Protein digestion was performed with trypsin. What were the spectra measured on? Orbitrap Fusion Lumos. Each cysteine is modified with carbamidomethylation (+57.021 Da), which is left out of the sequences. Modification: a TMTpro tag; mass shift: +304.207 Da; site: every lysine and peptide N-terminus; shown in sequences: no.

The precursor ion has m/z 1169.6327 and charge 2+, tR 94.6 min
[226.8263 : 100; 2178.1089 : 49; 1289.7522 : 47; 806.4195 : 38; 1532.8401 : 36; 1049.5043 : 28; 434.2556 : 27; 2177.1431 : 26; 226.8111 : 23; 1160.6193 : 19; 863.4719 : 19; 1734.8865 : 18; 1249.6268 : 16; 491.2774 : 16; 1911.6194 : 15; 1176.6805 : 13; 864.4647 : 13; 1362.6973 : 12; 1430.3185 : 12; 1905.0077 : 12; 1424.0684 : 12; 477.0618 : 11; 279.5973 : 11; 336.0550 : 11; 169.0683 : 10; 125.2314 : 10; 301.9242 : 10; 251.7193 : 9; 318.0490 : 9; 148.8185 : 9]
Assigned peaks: y8 = 863.47; y11 = 1176.68; y12 = 1289.75; y16 = 1734.89; y18 = 1905.01; b1 = 434.26; b2 = 491.28; b5 = 806.42; b7 = 1049.50; b9 = 1249.63; b10 = 1362.70; p-H2O 2+ = 1160.62
Shortlist:
1. EGISDQDLSLLGFILNSGR, very strong, 99%
Modifications: only the fixed ones
Theoretical neutral mass: 2337.2501 Da
Error: +0.3 ppm
Explained intensity: 41%
Neutral mass: 2337.251 Da
Residues whose order the peaks leave open: S4-D5, Q6-D7, G12-R19